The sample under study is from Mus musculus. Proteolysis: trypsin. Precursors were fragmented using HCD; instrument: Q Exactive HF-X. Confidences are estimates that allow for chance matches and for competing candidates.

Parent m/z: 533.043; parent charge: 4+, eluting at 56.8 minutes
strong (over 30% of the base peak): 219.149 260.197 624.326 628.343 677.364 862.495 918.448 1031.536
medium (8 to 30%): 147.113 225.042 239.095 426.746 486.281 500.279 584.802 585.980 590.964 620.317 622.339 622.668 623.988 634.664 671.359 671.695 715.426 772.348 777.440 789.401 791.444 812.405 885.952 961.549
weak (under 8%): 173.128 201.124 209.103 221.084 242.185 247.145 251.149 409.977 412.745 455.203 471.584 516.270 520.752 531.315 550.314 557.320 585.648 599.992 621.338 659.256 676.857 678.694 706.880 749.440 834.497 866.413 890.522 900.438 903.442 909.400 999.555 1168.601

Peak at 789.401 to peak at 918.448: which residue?
The interval measures 129.047 and matches glutamate (E), residue mass 129.043.

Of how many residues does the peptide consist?
18 residues.

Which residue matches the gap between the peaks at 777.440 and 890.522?
Measured gap 113.082 versus residue mass 113.084: a match to leucine or isoleucine (L/I).

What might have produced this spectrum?
1) VFFRAGVLAHLEEERDLK, probability 99%

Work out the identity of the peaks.
* 147.113 = y1
* 260.197 = y2
* 531.315 = y4
* 789.401 = y6
* 918.448 = y7
* 1031.536 = y8
* 516.270 = y8²⁺
* 1168.601 = y9
* 584.802 = y9²⁺
* 620.317 = y10²⁺
* 676.857 = y11²⁺
* 628.343 = y16³⁺
* 677.364 = y17³⁺
* 247.145 = b2
* 550.314 = b4
* 777.440 = b7
* 890.522 = b8
* 961.549 = b9
* 585.648 = b15³⁺
* 623.988 = b16³⁺
* 242.185 = y2-H2O
* 900.438 = y7-H2O
* 219.149 = a2
* 749.440 = a7
* 209.103 = internal AH
* 251.149 = internal HL
* 585.980 = b15³⁺ M+1
* 624.326 = b16³⁺ M+1